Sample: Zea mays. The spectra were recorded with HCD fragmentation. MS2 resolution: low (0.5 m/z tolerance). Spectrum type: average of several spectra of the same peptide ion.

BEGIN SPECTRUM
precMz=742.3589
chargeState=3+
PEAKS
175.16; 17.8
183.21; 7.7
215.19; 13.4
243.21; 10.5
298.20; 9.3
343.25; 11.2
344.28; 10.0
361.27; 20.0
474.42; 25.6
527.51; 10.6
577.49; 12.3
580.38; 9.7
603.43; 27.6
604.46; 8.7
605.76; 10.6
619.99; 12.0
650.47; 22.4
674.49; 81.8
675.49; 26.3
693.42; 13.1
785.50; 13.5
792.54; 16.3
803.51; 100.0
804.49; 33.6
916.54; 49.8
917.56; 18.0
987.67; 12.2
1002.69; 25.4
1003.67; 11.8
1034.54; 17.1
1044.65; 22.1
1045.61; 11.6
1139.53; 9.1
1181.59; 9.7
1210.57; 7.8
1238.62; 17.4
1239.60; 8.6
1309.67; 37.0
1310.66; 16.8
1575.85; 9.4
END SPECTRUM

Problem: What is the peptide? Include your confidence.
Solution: VDQVAHPDDGFGALEAELWR
Conf.: firm
Alternatives: n/a

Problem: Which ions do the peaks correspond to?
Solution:
mz,ion
175.16,y1
215.19,b2
343.25,b3
361.27,y2
474.42,y3
603.43,y4
604.46,y4 M+1
619.99,b12^2+
650.47,b6
674.49,y5
675.49,y5 M+1
785.50,y6-H2O
803.51,y6
804.49,y6 M+1
916.54,y7
917.56,y7 M+1
987.67,y8
1034.54,b10
1044.65,y9
1045.61,y9 M+1
1181.59,b11
1210.57,a12
1238.62,b12
1239.60,b12 M+1
1309.67,b13
1310.66,b13 M+1
1575.85,y14

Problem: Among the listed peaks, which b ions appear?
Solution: b2, b3, b6, b10, b11, b12 and b13.

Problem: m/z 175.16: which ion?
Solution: What appears at m/z 175.16 is y1, namely the last residue (R), charge 1+.

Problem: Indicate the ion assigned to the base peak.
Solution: The m/z 803.51 peak is y6, meaning the last 6 residues (EAELWR), charge 1+.